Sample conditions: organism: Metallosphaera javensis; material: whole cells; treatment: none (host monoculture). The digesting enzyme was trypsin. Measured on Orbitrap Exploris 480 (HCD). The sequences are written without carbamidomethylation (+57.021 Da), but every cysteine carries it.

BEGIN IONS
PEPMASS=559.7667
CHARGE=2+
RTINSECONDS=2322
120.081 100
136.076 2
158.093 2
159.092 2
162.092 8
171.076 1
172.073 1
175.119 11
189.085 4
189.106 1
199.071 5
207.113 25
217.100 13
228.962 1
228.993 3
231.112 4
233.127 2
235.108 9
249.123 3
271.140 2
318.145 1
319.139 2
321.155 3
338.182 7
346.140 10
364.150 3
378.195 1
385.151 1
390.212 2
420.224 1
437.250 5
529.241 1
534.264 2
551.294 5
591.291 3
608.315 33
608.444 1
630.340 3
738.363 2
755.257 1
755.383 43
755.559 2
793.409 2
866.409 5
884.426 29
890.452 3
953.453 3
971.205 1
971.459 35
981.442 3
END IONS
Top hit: FSEFGNVYR (0.99)
Chemical formula: C52H71N13O15 | Theoretical neutral mass: 1117.5193 Da | Mass error: -0.4 ppm | Share of listed intensity explained: 87% | Cleavages seen: 8 of 8 | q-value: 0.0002 | Order not fixed by the main ion series: none
Ions assigned:
120.08: immonium F
136.08: immonium Y
158.09: y(1)-NH3
172.07: int(GN)
175.12: y(1)
207.11: a(2)
217.10: b(2)-H2O
235.11: b(2)
271.14: int(GNV)
319.14: int(FGN)
321.16: y(2)-NH3
338.18: y(2)
346.14: b(3)-H2O
364.15: b(3)
378.20: y(6) 2+
420.22: y(3)-NH3
437.25: y(3)
534.26: y(4)-NH3
551.29: y(4)
591.29: y(5)-NH3
608.32: y(5)
738.36: y(6)-NH3
755.38: y(6)
866.41: y(7)-H2O
884.43: y(7)
953.45: y(8)-H2O
971.46: y(8)